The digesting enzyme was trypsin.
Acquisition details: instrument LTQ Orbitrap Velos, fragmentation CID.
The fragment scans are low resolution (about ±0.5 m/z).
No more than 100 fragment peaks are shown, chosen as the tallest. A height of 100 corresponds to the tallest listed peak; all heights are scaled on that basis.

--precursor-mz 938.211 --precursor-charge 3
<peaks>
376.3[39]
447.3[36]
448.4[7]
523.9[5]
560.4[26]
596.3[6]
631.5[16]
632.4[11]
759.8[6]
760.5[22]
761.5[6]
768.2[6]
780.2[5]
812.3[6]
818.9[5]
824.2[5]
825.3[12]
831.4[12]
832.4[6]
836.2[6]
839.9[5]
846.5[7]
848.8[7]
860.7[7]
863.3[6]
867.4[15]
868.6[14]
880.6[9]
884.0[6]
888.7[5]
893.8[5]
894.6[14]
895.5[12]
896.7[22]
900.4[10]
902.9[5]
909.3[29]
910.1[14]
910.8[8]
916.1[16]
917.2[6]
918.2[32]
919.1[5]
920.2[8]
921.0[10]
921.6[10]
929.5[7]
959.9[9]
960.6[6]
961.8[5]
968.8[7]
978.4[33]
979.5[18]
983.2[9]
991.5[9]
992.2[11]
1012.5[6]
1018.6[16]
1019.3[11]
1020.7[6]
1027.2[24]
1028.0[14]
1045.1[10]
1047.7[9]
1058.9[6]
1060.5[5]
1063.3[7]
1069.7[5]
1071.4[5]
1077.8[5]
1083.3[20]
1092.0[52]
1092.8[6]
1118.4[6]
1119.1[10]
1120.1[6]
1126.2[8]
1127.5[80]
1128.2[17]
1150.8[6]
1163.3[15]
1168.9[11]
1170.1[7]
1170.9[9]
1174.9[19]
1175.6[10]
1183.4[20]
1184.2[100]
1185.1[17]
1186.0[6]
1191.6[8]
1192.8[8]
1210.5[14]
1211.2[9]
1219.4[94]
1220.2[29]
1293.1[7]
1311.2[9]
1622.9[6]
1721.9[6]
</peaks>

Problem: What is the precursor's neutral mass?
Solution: 2811.611 Da, the result of (m/z minus 1.00728) times 3.

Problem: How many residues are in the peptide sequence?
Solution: It contains 22 residues.

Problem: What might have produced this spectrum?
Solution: ILNK[+229.1629]PVPSLPNMDSVFAEAIAK[+229.1629] (confident, 99%)

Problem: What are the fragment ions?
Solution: y1 +K[+229.1629] = 376.3, y2 +A = 447.3, y3 +I = 560.4, y4 +A = 631.5, y5 +E = 760.5, y7 +FA = 978.4, y8 +V = 1077.8, y16++ = 959.9, b6 = 894.6, b9 +PSL = 1191.6, b15++ = 918.2, b16++ +F = 991.5, b17++ +A = 1027.2, b18++ +E = 1092.0, b19++ +A = 1127.5, b20++ +I = 1184.2, b21++ +A = 1219.4, b17-NH3++ or b17-H2O++ = 1018.6, y2 iso1 = 448.4, y5 iso1 = 761.5, y7 iso1 = 979.5

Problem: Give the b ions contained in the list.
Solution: b6, b9, b15, b16, b17, b18, b19, b20 and b21.

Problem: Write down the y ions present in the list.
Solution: y1, y2, y3, y4, y5, y7, y8 and y16.

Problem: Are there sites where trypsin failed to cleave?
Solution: None.

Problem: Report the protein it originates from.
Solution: Peroxisomal bifunctional enzyme (Ehhadh, Q9DBM2), residues 196 to 217.